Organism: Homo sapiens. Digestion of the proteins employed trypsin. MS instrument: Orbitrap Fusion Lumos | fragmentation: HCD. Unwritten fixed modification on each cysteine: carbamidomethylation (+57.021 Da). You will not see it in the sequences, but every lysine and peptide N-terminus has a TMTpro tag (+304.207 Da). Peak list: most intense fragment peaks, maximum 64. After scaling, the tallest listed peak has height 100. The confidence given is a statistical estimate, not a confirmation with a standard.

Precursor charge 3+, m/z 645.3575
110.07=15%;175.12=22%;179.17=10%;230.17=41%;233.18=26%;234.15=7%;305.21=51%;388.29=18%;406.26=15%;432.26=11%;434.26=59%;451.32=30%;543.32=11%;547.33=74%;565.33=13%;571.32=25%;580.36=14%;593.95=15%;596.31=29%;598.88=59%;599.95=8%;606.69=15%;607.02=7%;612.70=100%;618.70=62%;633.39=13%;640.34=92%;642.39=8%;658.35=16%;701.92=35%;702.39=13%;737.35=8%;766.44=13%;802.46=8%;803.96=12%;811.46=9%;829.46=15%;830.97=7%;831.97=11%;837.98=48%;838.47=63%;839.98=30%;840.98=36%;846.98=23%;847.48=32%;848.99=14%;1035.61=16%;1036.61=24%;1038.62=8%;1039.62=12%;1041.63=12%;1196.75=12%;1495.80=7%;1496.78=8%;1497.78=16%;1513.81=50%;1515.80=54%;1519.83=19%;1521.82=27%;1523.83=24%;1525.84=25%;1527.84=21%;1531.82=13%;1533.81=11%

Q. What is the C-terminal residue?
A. Lysine [K].

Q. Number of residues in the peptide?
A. Its length is 8 residues.

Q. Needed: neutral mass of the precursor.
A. The expression (m/z − 1.00728) × 3 evaluates to 1933.051 Da.

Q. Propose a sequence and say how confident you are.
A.
- EHS[+79.9663]PSKEK (confidence 0.99)

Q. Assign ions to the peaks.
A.
110.07 H immonium
305.21 cleaved tag
406.26 a1
434.26 b1
451.32 y1
543.32 a2
571.32 b2
580.36 y2
598.88 y5++
612.70 p-H3PO4+++
633.39 y6-H3PO4++
640.34 b3-H3PO4
701.92 y7-H3PO4++
1196.75 y5

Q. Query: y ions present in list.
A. y1, y2 and y5.

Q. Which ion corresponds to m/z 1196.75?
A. The signal at m/z 1196.75 corresponds to y5, namely the last 5 residues (PSKEK), charge 1+.

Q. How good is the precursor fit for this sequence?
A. Referenced to the computed m/z of 645.3570, the error is +0.8 ppm.

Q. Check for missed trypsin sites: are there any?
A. Number missed: 1, directly after K6.